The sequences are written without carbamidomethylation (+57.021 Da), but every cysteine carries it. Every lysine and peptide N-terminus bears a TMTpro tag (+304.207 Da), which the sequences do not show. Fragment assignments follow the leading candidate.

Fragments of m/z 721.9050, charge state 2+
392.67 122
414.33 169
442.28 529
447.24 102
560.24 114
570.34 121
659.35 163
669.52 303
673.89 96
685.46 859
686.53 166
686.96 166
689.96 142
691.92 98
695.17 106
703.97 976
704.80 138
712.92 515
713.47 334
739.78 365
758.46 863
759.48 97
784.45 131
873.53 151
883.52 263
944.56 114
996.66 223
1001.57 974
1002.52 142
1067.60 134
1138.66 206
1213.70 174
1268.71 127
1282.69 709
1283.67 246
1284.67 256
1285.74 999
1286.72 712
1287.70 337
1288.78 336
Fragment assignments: {"a1": 414.33, "b1": 442.28, "y4": 447.24, "y5": 560.24, "b3": 570.34, "y6": 659.35, "b4": 685.46, "b4 iso1": 686.53, "parent-H2O^2": 712.92, "y7": 758.46, "y7 iso1": 759.48, "b5": 784.45, "y8": 873.53, "b6": 883.52, "y9": 944.56, "b7": 996.66, "y10": 1001.57, "y10 iso1": 1002.52, "b8": 1067.60, "b10": 1268.71}
Leading candidate: HGADVVLANSR (99%)
Mods: only the fixed ones | Chemical formula: C55[13C]7H104N18[15N]2O19 | Calculated mass: 1441.7962 Da | Error: -0.5 ppm | Matched intensity: 47% | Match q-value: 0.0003 | From protein: Uncharacterized protein (KY5_4996, A0A291QEV6) | Location: 141-151

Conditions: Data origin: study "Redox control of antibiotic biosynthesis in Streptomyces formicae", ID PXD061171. The sample was sourced from Streptomyces formicae. Digestion protease: trypsin. Fragmentation was carried out by CID, with Orbitrap Eclipse as the instrument. Expect fragment mass errors of up to 0.5 m/z.